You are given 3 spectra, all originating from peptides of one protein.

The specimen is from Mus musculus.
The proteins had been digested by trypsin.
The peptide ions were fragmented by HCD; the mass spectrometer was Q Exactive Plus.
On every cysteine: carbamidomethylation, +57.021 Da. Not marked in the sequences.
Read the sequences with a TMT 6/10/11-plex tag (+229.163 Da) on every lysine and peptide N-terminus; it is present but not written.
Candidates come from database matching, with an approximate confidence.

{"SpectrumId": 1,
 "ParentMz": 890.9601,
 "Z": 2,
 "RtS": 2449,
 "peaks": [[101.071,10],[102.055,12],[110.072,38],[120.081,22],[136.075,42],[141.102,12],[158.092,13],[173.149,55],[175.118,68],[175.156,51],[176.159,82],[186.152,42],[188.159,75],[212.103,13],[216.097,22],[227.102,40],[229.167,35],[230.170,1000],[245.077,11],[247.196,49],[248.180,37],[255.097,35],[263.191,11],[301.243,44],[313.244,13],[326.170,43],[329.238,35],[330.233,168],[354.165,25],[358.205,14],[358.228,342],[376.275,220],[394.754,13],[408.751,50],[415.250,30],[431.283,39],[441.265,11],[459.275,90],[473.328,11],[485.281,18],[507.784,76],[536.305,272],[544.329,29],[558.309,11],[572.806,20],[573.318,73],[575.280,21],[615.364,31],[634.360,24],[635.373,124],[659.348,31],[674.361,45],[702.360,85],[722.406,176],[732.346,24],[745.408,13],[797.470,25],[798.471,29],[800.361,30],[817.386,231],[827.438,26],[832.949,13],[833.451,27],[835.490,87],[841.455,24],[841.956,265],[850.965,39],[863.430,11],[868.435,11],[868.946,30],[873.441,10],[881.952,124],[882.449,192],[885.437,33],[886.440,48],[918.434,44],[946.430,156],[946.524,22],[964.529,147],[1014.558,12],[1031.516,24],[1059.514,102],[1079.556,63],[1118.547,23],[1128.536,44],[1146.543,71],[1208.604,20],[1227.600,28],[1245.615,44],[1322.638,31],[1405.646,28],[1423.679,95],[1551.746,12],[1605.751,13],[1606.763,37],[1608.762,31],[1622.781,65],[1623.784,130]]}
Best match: QTNEDELSVCK (99%)
Identified fragments:
- 101.071: imm Q
- 102.055: imm E
- 216.097: internal TN
- 230.170: whole tag
- 245.077: internal ED
- 330.233: a1
- 358.228: b1
- 376.275: y1
- 431.283: a2
- 441.265: b2-H2O
- 459.275: b2
- 536.305: y2
- 573.318: b3
- 635.373: y3
- 674.361: a4
- 702.360: b4
- 722.406: y4
- 800.361: b5-NH3
- 817.386: b5
- 835.490: y5
- 881.952: precursor-H2O^2
- 882.449: precursor-NH3^2
- 918.434: a6
- 946.430: b6
- 946.524: y6-H2O
- 964.529: y6
- 1031.516: a7
- 1059.514: b7
- 1079.556: y7
- 1118.547: a8
- 1128.536: b8-H2O
- 1146.543: b8
- 1208.604: y8
- 1227.600: b9-H2O
- 1245.615: b9
- 1322.638: y9
- 1405.646: b10
- 1423.679: y10

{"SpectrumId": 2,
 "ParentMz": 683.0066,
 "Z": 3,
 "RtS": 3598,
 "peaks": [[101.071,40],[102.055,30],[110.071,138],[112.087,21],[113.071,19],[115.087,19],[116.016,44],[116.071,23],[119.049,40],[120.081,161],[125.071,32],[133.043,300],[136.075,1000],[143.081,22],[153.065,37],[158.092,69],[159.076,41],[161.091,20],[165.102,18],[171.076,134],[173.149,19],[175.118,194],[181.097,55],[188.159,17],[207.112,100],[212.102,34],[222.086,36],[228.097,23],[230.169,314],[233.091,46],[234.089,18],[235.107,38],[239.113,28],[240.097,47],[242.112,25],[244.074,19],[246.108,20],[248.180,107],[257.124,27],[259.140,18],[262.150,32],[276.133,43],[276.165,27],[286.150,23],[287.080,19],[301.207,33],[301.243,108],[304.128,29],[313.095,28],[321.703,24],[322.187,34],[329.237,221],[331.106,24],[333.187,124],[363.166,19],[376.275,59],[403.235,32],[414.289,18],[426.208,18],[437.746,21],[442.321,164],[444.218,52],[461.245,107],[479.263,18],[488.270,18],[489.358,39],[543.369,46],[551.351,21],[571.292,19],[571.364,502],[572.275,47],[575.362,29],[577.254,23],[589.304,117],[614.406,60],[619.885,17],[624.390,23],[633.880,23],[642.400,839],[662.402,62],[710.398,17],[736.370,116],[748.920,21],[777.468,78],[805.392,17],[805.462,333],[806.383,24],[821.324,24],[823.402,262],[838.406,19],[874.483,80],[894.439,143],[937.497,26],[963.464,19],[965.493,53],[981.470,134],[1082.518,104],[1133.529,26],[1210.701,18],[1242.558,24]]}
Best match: VIEAYCTSASFQQGTR (99%)
Identified fragments:
- 101.071: imm Q
- 102.055: imm E
- 112.087: imm R-NH3
- 120.081: imm F
- 133.043: imm C(cam)
- 136.075: imm Y
- 158.092: y1-NH3
- 159.076: internal SA
- 175.118: y1
- 207.112: internal AY-CO
- 228.097: internal SAS-H2O
- 230.169: whole tag
- 235.107: internal AY
- 246.108: internal SAS
- 257.124: internal QQ
- 259.140: y2-NH3
- 276.133: internal FQ
- 276.165: y2
- 286.150: y5-H2O^2
- 301.243: a1
- 329.237: b1
- 333.187: y3
- 363.166: internal SFQ
- 442.321: b2
- 444.218: y4-NH3
- 461.245: y4
- 543.369: a3
- 571.292: y5-H2O
- 571.364: b3
- 572.275: y5-NH3
- 589.304: y5
- 614.406: a4
- 624.390: b4-H2O
- 642.400: b4
- 736.370: y6
- 777.468: a5
- 805.392: y7-H2O
- 805.462: b5
- 806.383: y7-NH3
- 823.402: y7
- 894.439: y8
- 937.497: a6
- 963.464: y9-H2O
- 965.493: b6
- 981.470: y9
- 1082.518: y10
- 1242.558: y11

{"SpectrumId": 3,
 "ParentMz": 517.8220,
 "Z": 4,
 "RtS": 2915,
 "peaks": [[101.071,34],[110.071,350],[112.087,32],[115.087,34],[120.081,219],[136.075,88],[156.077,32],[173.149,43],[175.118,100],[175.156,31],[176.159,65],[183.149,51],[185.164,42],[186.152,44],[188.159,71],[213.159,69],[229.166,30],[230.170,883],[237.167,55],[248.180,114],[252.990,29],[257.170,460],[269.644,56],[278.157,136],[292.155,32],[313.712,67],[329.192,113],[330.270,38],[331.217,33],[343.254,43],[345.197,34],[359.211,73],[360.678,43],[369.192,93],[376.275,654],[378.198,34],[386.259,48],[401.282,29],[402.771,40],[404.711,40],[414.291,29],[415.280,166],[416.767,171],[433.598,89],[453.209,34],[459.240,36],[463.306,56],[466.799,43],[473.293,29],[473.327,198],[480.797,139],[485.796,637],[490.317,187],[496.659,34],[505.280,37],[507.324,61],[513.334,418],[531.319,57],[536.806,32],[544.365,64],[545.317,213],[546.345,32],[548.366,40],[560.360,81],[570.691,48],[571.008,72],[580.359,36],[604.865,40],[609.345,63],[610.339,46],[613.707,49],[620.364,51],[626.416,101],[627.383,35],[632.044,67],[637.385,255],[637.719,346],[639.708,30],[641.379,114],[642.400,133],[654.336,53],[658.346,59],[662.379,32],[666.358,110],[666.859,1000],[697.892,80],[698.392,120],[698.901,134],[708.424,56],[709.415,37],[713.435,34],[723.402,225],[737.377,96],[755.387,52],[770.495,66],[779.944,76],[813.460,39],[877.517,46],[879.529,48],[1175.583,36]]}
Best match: EIKPSERPLSPK (99%)
Identified fragments:
- 112.087: imm R-NH3
- 230.170: whole tag
- 237.167: y2^2
- 331.217: a1
- 359.211: b1
- 376.275: y1
- 415.280: b3^2
- 433.598: b7^3
- 473.327: y2
- 507.324: b5^2
- 560.360: y3
- 570.691: y11^3
- 620.364: y9^2
- 641.379: b7-NH3^2
- 770.495: y5

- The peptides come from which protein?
  Rho guanine nucleotide exchange factor 6 (Arhgef6, Q8K4I3).

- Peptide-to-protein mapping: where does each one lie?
  QTNEDELSVCK (172-182), EIKPSERPLSPK (215-226), VIEAYCTSASFQQGTR (661-676).

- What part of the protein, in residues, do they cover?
  The sequence coverage is 39 of 771 residues, equal to 5%.